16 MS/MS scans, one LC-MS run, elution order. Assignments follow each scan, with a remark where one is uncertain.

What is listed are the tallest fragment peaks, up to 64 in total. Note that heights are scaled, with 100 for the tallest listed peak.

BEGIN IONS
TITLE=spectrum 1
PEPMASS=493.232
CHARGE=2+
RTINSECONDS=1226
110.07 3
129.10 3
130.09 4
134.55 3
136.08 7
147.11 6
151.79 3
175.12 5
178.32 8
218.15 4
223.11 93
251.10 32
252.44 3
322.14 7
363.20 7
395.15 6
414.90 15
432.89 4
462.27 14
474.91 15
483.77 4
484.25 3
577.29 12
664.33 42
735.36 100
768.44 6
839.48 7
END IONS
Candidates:
#1 SYASDVSTR (0.99)
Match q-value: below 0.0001
Assigned peaks:
175.12,y1 +R
363.20,y3 +ST
462.27,y4 +V
577.29,y5 +D
664.33,y6 +S
735.36,y7 +A
251.10,b2 +SY
322.14,b3 +A
223.11,a2
136.08,immonium Y

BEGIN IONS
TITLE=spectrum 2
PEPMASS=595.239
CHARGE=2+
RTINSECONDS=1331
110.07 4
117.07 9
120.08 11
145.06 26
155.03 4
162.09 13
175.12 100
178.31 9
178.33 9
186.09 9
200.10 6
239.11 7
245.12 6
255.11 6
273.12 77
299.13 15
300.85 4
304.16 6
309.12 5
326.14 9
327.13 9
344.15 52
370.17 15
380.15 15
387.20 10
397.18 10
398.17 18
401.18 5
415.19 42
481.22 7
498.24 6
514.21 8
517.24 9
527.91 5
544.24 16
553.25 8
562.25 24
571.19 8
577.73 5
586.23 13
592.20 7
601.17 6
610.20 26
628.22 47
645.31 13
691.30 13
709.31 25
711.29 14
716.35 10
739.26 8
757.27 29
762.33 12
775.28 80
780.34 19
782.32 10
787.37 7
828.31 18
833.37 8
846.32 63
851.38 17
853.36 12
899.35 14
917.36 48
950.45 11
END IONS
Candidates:
#1 SGQAAFGNMC(+47.98)R (0.85)
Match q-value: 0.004
Assigned peaks:
175.12,y1 +R
571.19,y4 +NMC(+47.98)
628.22,y5 +G
775.28,y6 +F
846.32,y7 +A
917.36,y8 +A
145.06,b2 +SG
273.12,b3 +Q
344.15,b4 +A
415.19,b5 +A
255.11,b3-H2O
326.14,b4-H2O
327.13,b4-NH3
397.18,b5-H2O
398.17,b5-NH3
117.07,a2
245.12,a3
387.20,a5
586.23,parent-H2O++
186.09,internal GQ
200.10,internal QA
120.08,immonium F

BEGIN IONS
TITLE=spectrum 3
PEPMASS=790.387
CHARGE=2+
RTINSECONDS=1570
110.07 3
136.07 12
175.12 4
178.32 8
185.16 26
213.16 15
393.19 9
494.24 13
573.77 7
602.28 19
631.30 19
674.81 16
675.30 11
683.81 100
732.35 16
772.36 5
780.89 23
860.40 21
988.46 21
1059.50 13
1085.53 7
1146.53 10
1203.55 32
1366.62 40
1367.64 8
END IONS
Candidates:
#1 LVYGSAQQTHTSMR as its M+1 isotope (0.99)
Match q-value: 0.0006
Assigned peaks:
175.12,y1 +R
393.19,y3 +SM
494.24,y4 +T
631.30,y5 +H
732.35,y6 +T
860.40,y7 +Q
988.46,y8 +Q
1059.50,y9 +A
1146.53,y10 +S
573.77,y10++
1203.55,y11 +G
602.28,y11++
1366.62,y12 +Y
683.81,y12++
213.16,b2 +LV
1085.53,b10
674.81,y12-H2O++
675.30,y12-NH3++
185.16,a2
780.89,parent-H2O++
110.07,immonium H
136.07,immonium Y

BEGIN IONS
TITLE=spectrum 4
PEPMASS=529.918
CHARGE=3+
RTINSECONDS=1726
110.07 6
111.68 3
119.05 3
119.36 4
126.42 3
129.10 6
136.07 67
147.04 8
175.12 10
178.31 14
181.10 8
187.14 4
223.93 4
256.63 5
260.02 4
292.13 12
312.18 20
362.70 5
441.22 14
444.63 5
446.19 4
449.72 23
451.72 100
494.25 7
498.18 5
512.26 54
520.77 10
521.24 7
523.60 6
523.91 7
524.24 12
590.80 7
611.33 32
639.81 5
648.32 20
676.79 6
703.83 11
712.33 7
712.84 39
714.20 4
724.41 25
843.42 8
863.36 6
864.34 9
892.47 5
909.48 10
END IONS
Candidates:
#1 YQDTSTGQ(-17.03)LVAEHR (0.60)
Assigned peaks:
175.12,y1 +R
312.18,y2 +H
441.22,y3 +E
512.26,y4 +A
256.63,y4++
611.33,y5 +V
724.41,y6 +L
362.70,y6++
892.47,y8 +GQ(-17.03)
712.84,y13++
292.13,b2 +YQ
864.34,b8
494.25,y4-H2O
523.91,parent-H2O+++
524.24,parent-NH3+++
110.07,immonium H
136.07,immonium Y

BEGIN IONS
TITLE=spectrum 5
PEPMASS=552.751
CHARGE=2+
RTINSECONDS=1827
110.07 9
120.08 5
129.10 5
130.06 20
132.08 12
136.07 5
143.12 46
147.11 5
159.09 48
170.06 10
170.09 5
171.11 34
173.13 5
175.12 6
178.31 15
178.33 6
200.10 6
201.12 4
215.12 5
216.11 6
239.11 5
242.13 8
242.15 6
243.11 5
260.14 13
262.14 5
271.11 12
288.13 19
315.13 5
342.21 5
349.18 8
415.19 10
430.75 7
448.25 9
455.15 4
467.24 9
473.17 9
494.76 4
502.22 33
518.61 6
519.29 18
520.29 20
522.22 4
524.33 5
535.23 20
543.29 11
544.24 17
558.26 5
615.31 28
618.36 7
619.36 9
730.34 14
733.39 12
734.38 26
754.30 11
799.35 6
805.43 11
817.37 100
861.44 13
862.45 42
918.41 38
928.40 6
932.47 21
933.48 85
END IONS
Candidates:
#1 WTSDLSH(+15.99)DK (0.75)
Assigned peaks:
147.11,y1 +K
415.19,y3 +H(+15.99)D
502.22,y4 +S
615.31,y5 +L
730.34,y6 +D
817.37,y7 +S
918.41,y8 +T
288.13,b2 +WT
129.10,y1-H2O
799.35,y7-H2O
260.14,a2
544.24,parent-NH3++
110.07,immonium H
159.09,immonium W

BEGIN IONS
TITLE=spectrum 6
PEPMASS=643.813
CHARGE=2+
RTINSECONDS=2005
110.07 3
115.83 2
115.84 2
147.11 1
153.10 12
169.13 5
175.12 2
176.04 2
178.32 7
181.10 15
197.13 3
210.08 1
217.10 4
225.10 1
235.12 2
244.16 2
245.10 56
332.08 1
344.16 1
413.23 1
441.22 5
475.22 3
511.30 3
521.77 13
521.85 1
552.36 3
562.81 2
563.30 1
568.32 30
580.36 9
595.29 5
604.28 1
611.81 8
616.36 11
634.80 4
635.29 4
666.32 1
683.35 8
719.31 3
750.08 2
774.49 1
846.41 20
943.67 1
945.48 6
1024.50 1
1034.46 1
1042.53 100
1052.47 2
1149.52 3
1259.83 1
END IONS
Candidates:
#1 PM(+15.99)PVYDGPPAAR (0.99)
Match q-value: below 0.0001
Assigned peaks:
175.12,y1 +R
511.30,y5
568.32,y6 +G
683.35,y7 +D
846.41,y8 +Y
945.48,y9 +V
1042.53,y10 +P
521.77,y10++
595.29,y11++ +M(+15.99)
245.10,b2 +PM(+15.99)
441.22,b4 +PV
604.28,b5 +Y
719.31,b6 +D
666.32,y7-NH3
181.10,b2-CH4SO
217.10,a2
611.81,parent-CH4SO++
169.13,internal PV-CO
197.13,internal PV
344.16,internal M(+15.99)PV
475.22,internal PVYD

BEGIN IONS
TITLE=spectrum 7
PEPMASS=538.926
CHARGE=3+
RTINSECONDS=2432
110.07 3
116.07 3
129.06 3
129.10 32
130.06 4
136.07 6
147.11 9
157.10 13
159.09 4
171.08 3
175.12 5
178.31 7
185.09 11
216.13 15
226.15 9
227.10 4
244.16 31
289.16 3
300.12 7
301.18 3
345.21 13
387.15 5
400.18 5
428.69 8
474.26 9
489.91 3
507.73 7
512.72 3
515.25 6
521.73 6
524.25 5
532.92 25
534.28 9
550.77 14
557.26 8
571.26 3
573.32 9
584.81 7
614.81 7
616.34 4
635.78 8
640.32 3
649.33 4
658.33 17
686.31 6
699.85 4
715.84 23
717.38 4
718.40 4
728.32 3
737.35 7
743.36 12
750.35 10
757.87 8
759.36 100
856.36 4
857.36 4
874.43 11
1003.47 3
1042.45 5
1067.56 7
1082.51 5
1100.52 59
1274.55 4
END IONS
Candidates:
#1 PSDSKPEDWVETPK (0.99)
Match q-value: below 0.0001
Assigned peaks:
147.11,y1 +K
244.16,y2 +P
345.21,y3 +T
474.26,y4 +E
573.32,y5 +V
874.43,y7 +DW
1003.47,y8 +E
1100.52,y9 +P
550.77,y9++
614.81,y10++ +K
658.33,y11++ +S
715.84,y12++ +D
759.36,y13++ +S
185.09,b2 +PS
300.12,b3 +D
387.15,b4 +S
515.25,b5 +K
856.36,b8 +PED
428.69,b8++
1042.45,b9 +W
521.73,b9++
571.26,b10++ +V
635.78,b11++ +E
686.31,b12++ +T
129.10,y1-H2O
226.15,y2-H2O
1082.51,y9-H2O
649.33,y11-H2O++
750.35,y13-H2O++
512.72,b9-H2O++
157.10,a2
532.92,parent-H2O+++
216.13,internal SK
227.10,internal PE
159.09,immonium W
857.36,b8 13C

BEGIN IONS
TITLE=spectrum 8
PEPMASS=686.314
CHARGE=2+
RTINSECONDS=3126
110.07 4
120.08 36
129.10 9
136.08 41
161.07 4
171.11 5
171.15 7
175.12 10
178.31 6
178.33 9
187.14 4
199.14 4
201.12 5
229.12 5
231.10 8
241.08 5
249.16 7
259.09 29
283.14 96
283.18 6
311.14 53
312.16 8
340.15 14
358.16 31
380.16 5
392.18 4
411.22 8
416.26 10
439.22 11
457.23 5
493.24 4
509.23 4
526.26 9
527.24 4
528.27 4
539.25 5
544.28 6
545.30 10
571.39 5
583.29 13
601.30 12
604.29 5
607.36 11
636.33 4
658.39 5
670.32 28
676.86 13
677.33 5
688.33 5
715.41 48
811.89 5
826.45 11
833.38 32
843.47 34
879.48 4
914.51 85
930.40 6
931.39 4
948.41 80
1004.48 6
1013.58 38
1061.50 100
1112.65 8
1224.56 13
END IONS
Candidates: unidentified

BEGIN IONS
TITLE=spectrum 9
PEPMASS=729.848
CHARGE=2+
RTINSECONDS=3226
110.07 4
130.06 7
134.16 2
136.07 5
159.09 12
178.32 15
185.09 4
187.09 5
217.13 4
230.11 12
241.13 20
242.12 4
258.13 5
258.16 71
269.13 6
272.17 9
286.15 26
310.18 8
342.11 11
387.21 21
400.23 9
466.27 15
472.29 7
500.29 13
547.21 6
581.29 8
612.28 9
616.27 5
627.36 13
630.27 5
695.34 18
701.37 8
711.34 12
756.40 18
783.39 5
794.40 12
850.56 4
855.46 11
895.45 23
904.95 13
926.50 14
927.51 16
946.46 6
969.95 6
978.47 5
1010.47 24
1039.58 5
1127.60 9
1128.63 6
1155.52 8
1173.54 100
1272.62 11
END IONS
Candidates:
#1 WVYDTVNN(+0.98)GVYK (0.99)
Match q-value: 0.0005
Assigned peaks:
310.18,y2 +YK
466.27,y4 +GV
581.29,y5 +N(+0.98)
695.34,y6 +N
794.40,y7 +V
895.45,y8 +T
1010.47,y9 +D
1173.54,y10 +Y
286.15,b2 +WV
1155.52,y10-H2O
258.16,a2
136.07,immonium Y
159.09,immonium W

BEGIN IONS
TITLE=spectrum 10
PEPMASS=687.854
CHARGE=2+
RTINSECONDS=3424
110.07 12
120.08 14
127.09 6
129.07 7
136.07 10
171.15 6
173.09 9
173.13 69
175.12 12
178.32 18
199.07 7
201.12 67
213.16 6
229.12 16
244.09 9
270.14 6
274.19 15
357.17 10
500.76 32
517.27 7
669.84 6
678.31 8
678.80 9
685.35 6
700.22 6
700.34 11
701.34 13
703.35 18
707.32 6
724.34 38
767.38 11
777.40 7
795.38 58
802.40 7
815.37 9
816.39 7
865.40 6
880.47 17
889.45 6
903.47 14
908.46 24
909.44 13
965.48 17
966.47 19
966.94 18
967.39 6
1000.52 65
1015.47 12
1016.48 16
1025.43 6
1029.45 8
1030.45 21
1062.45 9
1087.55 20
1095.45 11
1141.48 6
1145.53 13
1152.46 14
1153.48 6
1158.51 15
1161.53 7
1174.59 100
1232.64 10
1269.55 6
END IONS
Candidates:
#1 TVSSPSLWQDVR (0.99)
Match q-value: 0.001 | Source protein: Ubiquitin-like domain-containing protein (FGENESH: predicted gene_18.84, A0A0K3CS56)
Assigned peaks:
175.12,y1 +R
274.19,y2 +V
517.27,y4 +QD
703.35,y5 +W
903.47,y7 +SL
1000.52,y8 +P
500.76,y8++
1087.55,y9 +S
1174.59,y10 +S
201.12,b2 +TV
270.14,b3-H2O
357.17,b4-H2O
173.13,a2
244.09,internal QD

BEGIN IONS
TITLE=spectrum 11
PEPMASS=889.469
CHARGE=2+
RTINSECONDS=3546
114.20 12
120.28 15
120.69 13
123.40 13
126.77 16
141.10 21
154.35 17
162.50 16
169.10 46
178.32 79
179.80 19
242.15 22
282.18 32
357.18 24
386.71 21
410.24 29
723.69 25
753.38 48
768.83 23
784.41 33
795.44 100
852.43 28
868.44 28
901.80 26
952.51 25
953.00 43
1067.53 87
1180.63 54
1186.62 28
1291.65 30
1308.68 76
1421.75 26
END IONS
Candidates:
#1 TSPAIQITNVSYGAEVK (0.90)
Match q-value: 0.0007
Assigned peaks:
753.38,y7
852.43,y8 +V
1067.53,y10 +TN
1180.63,y11 +I
1308.68,y12 +Q
1421.75,y13 +I
795.44,y15++ +PA
357.18,b4
1291.65,y12-NH3
141.10,internal PA-CO
169.10,internal PA
242.15,internal IQ
282.18,internal PAI
410.24,internal PAIQ

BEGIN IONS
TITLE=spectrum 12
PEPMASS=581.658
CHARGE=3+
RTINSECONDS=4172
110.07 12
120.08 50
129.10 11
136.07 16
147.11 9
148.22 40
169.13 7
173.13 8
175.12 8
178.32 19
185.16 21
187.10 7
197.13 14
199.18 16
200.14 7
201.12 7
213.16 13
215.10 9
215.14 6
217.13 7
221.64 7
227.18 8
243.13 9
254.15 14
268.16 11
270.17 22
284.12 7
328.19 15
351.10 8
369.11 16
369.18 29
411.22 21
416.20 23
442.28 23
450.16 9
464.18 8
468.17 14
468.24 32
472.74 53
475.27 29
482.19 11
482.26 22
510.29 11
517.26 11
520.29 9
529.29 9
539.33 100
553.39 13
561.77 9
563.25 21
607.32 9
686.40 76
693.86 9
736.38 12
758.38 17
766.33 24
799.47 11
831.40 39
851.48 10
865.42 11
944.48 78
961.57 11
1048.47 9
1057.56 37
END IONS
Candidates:
#1 PYRPSTELIFPPGLR (0.90)
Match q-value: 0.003
Assigned peaks:
175.12,y1 +R
442.28,y4 +PGL
221.64,y4++
539.33,y5 +P
270.17,y5++
686.40,y6 +F
831.40,b7
416.20,b7++
944.48,b8 +L
472.74,b8++
1057.56,b9 +I
529.29,b9++
520.29,b9-H2O++
199.18,internal LI-CO
215.14,internal EL-CO
227.18,internal LI
243.13,internal EL
268.16,internal PGL
120.08,immonium F
136.07,immonium Y

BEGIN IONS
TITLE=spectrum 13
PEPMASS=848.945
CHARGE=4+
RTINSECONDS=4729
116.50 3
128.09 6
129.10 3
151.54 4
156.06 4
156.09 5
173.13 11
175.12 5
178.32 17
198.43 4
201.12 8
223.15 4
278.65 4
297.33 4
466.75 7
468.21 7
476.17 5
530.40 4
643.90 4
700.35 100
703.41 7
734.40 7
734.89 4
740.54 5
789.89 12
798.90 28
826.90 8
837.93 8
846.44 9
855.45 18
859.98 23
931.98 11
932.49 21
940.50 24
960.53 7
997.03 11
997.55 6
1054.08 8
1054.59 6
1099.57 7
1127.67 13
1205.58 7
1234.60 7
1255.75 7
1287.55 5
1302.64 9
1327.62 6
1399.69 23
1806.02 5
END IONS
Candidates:
#1 QLLVHPHGMQAPASELLGLPPASDPNFQSALR as its M+1 isotope (0.90)
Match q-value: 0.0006
Assigned peaks:
175.12,y1 +R
932.49,y8
466.75,y8++
1205.58,y11 +ASD
1302.64,y12 +P
1399.69,y13 +P
700.35,y13++
798.90,b15++
855.45,b16++ +L
940.50,b18++ +LG
997.03,b19++ +L
789.89,b15-H2O++
846.44,b16-H2O++
931.98,b18-NH3++
468.21,internal PPASD

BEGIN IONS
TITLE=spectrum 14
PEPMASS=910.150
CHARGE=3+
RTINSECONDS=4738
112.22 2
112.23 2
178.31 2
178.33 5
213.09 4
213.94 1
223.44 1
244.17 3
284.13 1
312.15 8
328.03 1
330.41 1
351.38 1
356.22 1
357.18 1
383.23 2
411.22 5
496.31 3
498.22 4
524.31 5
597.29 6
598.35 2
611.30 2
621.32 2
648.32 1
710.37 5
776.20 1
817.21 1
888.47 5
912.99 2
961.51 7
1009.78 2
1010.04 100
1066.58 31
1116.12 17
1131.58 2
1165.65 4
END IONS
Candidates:
#1 N(+0.98)APDVVLPPPAERPSAIDTSLLTEPK (0.85)
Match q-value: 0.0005 | Source protein: arginine--tRNA ligase (FGENESH: predicted gene_12.5, A0A0K3CJX9)
Assigned peaks:
244.17,y2 +PK
912.99,y17++
961.51,y18++ +P
1010.04,y19++ +P
1066.58,y20++ +L
1116.12,y21++ +V
1165.65,y22++ +V
284.13,b3 +N(+0.98)AP
498.22,b5 +DV
597.29,b6 +V
710.37,b7 +L
213.09,internal PD
312.15,internal PDV
411.22,internal PDVV
524.31,internal PDVVL

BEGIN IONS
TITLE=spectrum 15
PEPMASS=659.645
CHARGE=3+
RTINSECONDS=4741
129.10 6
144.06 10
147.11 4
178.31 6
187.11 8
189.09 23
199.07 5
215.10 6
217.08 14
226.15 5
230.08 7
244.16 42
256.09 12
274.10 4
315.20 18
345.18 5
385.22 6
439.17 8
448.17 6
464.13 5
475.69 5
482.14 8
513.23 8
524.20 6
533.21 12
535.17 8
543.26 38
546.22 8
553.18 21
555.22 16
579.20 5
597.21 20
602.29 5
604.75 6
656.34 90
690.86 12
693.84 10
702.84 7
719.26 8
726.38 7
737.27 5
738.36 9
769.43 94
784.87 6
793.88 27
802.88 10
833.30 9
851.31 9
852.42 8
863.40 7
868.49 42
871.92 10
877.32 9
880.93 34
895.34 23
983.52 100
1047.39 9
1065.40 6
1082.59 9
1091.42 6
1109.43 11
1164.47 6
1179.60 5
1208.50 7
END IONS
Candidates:
#1 DTGVEAPSNVDVILC(+125.05)APK + an aluminium ion in place of three protons (+23.958 Da) (site open) (0.90)
Assigned peaks:
147.11,y1 +K
244.16,y2 +P
315.20,y3 +A
543.26,y4 +C(+125.05)
656.34,y5 +L
769.43,y6 +I
385.22,y6++
868.49,y7 +V
983.52,y8 +D
1082.59,y9 +V
690.86,y12++ +PSN
726.38,y13++ +A
802.88,y14++ +E(+23.96)
852.42,y15++ +V
880.93,y16++ +G
217.08,b2 +DT
274.10,b3 +G
597.21,b6 +VE(+23.96)A
895.34,b9 +PSN
1109.43,b11 +VD
1208.50,b12 +V
129.10,y1-H2O
226.15,y2-H2O
1179.60,y10-NH3
793.88,y14-H2O++
871.92,y16-H2O++
199.07,b2-H2O
256.09,b3-H2O
579.20,b6-H2O
877.32,b9-H2O
1091.42,b11-H2O
189.09,a2
187.11,internal VD-CO
215.10,internal VD
513.23,internal PSNVD

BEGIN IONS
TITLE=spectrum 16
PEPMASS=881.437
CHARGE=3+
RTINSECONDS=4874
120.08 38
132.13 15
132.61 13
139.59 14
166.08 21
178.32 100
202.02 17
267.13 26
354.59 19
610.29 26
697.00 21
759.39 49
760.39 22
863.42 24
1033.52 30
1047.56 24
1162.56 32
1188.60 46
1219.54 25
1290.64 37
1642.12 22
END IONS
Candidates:
#1 AVVTHPQNWEGAFSASTVLAHTATF (0.90)
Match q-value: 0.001 | Source protein: Proteophosphoglycan ppg4 (FGENESH: predicted gene_4.28, A0A0K3CGU3)
Assigned peaks:
166.08,y1 +F
267.13,y2 +T
760.39,y7
1047.56,y10 +STV
1033.52,b9
1162.56,b10 +E
610.29,b11++ +G
1290.64,b12 +A
1188.60,b23++
120.08,immonium F

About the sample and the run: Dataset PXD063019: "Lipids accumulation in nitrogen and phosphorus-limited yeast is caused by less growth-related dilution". Species listed for the study: Yarrowia lipolytica and Rhodotorula toruloides. Experimental condition: strain: IFO0880; material: cells; method: label-free data-dependent acquisition, Orbitrap Fusion Lumos. The proteins were cleaved with trypsin. Dissociation method: HCD.